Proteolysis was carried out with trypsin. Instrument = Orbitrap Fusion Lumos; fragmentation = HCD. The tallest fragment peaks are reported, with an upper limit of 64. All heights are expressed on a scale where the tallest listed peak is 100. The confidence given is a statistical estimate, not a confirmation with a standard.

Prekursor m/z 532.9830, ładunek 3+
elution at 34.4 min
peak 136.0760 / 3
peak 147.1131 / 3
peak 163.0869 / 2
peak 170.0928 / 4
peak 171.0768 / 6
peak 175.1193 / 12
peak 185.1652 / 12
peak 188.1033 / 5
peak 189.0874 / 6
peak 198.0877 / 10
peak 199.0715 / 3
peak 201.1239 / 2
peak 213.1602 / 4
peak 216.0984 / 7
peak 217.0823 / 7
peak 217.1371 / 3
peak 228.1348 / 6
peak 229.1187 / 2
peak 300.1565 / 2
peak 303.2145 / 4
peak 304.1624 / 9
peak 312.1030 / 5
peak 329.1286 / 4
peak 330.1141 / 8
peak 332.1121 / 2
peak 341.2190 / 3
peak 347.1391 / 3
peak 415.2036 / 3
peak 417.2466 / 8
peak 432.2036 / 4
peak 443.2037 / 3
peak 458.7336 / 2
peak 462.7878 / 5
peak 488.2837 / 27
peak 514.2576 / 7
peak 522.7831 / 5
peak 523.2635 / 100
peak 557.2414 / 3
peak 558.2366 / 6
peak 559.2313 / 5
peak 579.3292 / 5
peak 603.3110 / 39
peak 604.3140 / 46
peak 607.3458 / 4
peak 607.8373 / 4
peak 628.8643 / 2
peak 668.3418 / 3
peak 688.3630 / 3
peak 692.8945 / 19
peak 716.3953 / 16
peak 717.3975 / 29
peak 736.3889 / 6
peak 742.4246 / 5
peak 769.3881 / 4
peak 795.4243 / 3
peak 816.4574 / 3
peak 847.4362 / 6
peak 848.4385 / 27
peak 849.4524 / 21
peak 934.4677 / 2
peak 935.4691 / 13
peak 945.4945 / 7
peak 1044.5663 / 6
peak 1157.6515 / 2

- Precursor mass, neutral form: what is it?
  1595.927 Da, which is the difference m/z − 1.00728 multiplied by 3.

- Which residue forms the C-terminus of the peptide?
  Arginine, written R.

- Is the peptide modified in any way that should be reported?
  Modifications to report: none.

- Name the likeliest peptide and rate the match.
  IVGAVLVEKEDAVVR, confident

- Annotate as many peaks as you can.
  692.8945 y13^2+ | 175.1193 y1 | 185.1652 a2 | 945.4945 y8 | 1044.5663 y9 | 742.4246 y14^2+ | 522.7831 y9^2+ | 579.3292 y10^2+ | 213.1602 b2 | 816.4574 y7 | 341.2190 b4 | 688.3630 y6 | 1157.6515 y10 | 628.8643 y11^2+
Likely interfering peptide: QSMLDAIER [z=2] - 216.0984 b2 | 304.1624 y2 | 347.1391 b3 | 417.2466 y3 | 488.2837 y4 | 603.3110 y5 | 716.3953 y6 | 847.4362 y7 | 934.4677 y8